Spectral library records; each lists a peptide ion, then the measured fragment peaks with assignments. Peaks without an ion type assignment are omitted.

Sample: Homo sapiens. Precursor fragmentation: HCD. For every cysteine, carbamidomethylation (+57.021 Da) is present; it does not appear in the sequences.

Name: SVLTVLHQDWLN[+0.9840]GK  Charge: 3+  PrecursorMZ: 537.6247
159.114:100 [a2] 712.885:50 [y12^2+] 187.109:33 [b2] 656.342:25 [y11^2+] 204.135:23 [y2] 319.163:22 [y3] 998.476:14 [y8] 499.741:13 [y8^2+] 556.283:13 [y9^2+] 296.199:10 [int(VLT-H2O)]
605.818:10 [y10^2+] 703.880:9 [y12-H2O^2+] 861.416:8 [y7] 215.140:6 [int(LT)] 1111.560:5 [y9] 733.355:5 [y6] 618.328:4 [y5] 197.130:4 [int(LT-H2O)] 147.114:4 [y1] 314.209:4 [int(VLT)]
129.103:4 [y1-H2O] 432.248:3 [y4] 173.129:3 [int(TV-CO)] 187.145:3 [int(LT-CO)] 110.072:3 [imm H] 201.125:3 [int(TV)] 300.193:3 [b3] 251.151:3 [int(LH)] 647.337:2 [y11-H2O^2+] 844.390:2 [y7-NH3]
301.152:2 [y5-NH3^2+] 1210.626:2 [y10] 451.269:2 [int(TVLH)] 186.125:2 [y2-H2O] 980.462:2 [y8-H2O] 130.087:1 [y1-NH3] 427.294:1 [int(LTVL)] 490.734:1 [y8-H2O^2+] 383.231:1 [b4-H2O] 843.404:1 [y7-H2O]
Confidence in the match: very strong

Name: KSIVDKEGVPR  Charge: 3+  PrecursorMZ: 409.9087
428.262:100 [y4] 550.312:71 [y10^2+] 557.307:69 [y5] 272.172:53 [y2] 173.129:40 [int(SI-CO)] 450.254:37 [y8^2+] 404.233:33 [parent-NH3^3+] 800.425:33 [y7] 201.125:29 [int(SI)] 175.120:23 [y1]
899.499:22 [y8] 506.795:20 [y9^2+] 343.204:19 [y6^2+] 255.146:17 [y2-NH3] 541.306:16 [y10-H2O^2+] 685.406:14 [y6] 539.298:13 [y5-H2O] 403.908:13 [parent-H2O^3+] 543.314:7 [b5] 526.290:7 [b5-NH3]
198.124:6 [b2-H2O] 782.444:5 [b7-H2O] 312.191:5 [b3-NH3] 671.409:5 [b6] 244.130:4 [int(DK)] 392.214:4 [b7-NH3^2+] 199.110:3 [b2-NH3] 112.088:3 [imm R-NH3]
Confidence in the match: very strong